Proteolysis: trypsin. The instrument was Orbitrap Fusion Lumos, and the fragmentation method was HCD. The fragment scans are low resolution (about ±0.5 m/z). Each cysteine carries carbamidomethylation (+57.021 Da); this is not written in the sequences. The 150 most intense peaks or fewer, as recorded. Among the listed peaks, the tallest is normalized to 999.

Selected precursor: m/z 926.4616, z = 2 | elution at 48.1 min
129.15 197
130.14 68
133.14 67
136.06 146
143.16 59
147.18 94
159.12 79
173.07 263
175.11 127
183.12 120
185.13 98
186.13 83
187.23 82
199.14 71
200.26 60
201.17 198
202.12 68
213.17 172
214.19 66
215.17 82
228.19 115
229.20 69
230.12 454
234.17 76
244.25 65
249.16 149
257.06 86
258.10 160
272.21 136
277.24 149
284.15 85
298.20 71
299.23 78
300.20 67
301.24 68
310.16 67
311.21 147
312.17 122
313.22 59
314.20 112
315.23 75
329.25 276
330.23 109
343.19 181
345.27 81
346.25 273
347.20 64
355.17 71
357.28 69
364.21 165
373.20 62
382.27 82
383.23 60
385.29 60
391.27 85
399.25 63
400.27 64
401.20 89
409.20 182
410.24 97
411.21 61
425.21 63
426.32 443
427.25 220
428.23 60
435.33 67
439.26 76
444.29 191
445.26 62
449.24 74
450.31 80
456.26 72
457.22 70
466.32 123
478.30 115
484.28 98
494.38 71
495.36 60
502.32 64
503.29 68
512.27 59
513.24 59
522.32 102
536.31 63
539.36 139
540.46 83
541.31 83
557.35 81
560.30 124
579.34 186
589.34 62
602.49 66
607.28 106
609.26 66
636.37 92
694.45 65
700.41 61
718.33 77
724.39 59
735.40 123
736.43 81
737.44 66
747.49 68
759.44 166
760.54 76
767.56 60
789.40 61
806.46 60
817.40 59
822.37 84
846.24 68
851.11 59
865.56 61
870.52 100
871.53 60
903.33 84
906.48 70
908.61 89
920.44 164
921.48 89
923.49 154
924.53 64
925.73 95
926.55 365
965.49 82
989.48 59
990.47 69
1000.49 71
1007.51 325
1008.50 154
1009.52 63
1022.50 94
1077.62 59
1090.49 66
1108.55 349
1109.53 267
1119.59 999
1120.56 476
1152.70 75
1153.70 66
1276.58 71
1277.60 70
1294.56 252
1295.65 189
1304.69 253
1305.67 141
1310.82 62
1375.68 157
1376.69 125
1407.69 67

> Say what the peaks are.
175.11 → y1+
450.31 → y3+
579.34 → y4+
694.45 → y5+
822.37 → y6+
923.49 → y7+
1022.50 → y8+
1119.59 → y9+
560.30 → y9++
1304.69 → y11+
1375.68 → y12+
277.24 → b2+
364.21 → b3+
906.48 → y7-NH3+
346.25 → b3-H2O+
249.16 → a2+
449.24 → a4+
136.06 → imm Y
924.53 → y7+ isotope
1120.56 → y9+ isotope
1305.67 → y11+ isotope
1376.69 → y12+ isotope

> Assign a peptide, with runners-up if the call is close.
IYSIAGQPVTQDEFQR
Probability: 0.99

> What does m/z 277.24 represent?
m/z: 277.24 | Ion: b2+ | Description: the first 2 residues (IY), charge 1+

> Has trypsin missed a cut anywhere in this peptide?
None present.

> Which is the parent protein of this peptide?
EF-hand domain-containing protein (A0A913XWV9), residues 302 to 317.

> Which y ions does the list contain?
y1, y3, y4, y5, y6, y7, y8, y9, y11 and y12.